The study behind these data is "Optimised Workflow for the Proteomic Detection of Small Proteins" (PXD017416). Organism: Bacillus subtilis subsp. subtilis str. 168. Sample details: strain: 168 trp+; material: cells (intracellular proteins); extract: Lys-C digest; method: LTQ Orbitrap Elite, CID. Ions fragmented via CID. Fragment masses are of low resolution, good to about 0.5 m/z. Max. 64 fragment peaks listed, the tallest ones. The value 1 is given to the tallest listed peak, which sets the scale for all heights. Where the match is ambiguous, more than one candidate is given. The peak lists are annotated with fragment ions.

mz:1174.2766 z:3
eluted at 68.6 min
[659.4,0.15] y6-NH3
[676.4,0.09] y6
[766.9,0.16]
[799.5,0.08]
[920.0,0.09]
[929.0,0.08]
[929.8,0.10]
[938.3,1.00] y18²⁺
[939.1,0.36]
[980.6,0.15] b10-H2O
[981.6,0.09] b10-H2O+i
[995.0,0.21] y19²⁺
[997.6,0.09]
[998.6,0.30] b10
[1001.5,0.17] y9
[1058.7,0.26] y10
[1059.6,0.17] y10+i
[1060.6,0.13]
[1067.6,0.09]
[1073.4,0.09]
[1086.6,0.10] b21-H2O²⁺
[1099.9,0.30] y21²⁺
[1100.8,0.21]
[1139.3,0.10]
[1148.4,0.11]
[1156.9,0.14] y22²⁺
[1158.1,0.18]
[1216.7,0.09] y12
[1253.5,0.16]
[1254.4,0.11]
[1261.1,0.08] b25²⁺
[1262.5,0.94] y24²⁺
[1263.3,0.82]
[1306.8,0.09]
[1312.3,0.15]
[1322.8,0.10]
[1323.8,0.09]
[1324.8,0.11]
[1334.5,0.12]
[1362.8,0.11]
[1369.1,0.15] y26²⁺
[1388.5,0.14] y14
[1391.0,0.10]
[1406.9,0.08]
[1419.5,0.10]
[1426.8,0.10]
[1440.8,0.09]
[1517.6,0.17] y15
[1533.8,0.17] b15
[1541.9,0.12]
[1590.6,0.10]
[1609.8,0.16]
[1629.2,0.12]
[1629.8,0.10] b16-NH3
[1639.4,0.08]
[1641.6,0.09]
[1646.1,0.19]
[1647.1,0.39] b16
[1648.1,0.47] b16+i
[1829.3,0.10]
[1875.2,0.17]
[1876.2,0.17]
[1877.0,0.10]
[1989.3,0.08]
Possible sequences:
- ITVSN(+0.98)GVLNVPNNPIIPFIEGDGTGPDIWNAASK (speculative)
- ITVSNGVLNVPNN(+0.98)PIIPFIEGDGTGPDIWNAASK (speculative)
- ITVSNGVLNVPN(+0.98)NPIIPFIEGDGTGPDIWNAASK (speculative)
- ITVSNGVLN(+0.98)VPNNPIIPFIEGDGTGPDIWNAASK (speculative)